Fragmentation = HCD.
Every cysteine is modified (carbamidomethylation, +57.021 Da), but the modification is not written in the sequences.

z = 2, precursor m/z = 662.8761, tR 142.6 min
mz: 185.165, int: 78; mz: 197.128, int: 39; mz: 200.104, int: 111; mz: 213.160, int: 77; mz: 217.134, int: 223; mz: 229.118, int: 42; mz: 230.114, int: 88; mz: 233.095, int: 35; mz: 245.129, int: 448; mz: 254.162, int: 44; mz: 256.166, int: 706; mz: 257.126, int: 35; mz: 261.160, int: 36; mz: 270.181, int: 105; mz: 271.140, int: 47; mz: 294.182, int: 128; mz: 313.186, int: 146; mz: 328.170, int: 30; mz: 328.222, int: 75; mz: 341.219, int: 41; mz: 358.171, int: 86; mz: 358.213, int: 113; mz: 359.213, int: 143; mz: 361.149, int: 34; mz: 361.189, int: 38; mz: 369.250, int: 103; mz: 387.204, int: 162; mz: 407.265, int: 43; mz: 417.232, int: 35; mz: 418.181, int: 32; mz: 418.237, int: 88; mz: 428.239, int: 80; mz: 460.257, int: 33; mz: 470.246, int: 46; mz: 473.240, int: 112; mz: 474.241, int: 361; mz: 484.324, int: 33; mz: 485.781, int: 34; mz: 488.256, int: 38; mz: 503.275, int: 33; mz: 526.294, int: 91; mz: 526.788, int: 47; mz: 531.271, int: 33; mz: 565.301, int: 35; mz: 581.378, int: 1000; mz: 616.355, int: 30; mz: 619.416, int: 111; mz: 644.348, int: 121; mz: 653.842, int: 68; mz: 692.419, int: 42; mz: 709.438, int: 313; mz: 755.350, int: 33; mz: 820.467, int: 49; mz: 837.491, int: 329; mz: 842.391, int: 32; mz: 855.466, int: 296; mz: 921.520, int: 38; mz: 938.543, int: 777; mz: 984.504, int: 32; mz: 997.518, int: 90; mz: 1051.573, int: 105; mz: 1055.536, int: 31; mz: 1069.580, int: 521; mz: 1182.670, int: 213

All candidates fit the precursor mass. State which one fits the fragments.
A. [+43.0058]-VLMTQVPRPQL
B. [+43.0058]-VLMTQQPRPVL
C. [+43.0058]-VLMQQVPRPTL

[+43.0058]-VLMTQQPRPVL, choice B.

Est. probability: 0.99
Assigned peaks:
mz,ion
328.222,y3+
484.324,y4+
581.378,y5+
709.438,y6+
837.491,y7+
938.543,y8+
1069.580,y9+
1182.670,y10+
256.166,b2+
387.204,b3+
488.256,b4+
997.518,b8+
213.160,y2-H2O+
692.419,y6-NH3+
820.467,y7-NH3+
921.520,y8-NH3+
1051.573,y9-H2O+
526.294,y9-H2O++
526.788,y9-NH3++
470.246,b4-H2O+
359.213,a3+
460.257,a4+
197.128,internal PV
230.114,internal TQ
233.095,internal MT
254.162,internal PR
257.126,internal QQ
358.171,internal TQQ
474.241,internal LMTQ